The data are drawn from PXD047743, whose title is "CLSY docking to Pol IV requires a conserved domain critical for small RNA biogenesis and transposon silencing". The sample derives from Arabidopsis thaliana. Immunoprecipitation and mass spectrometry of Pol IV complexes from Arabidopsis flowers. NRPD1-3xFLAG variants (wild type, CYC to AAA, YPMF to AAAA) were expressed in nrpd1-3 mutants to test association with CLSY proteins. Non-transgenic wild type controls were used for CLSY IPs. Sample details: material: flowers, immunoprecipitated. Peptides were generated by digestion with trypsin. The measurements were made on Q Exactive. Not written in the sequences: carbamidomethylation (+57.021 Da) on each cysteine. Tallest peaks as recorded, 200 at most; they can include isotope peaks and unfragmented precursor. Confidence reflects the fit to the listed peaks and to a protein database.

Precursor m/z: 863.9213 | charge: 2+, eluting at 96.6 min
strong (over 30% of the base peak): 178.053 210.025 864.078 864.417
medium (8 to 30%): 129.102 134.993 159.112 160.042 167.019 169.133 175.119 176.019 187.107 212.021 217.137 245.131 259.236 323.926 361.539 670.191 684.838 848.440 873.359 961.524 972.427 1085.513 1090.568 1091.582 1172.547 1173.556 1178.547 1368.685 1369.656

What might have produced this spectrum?
1. LMNPVSLVENHSACR (0.99)

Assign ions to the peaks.
y10 (1172.547); y7 (873.359); y9 (1085.513); y1 (175.119); y8 (972.427); y10+i (1173.556); a2 (217.137); y12²⁺ (684.838); b2 (245.131)

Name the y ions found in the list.
y1, y7, y8, y9, y10 and y12.

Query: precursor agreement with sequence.
The error is -0.6 ppm relative to the theoretical m/z of 863.9218.

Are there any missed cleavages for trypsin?
The peptide contains none.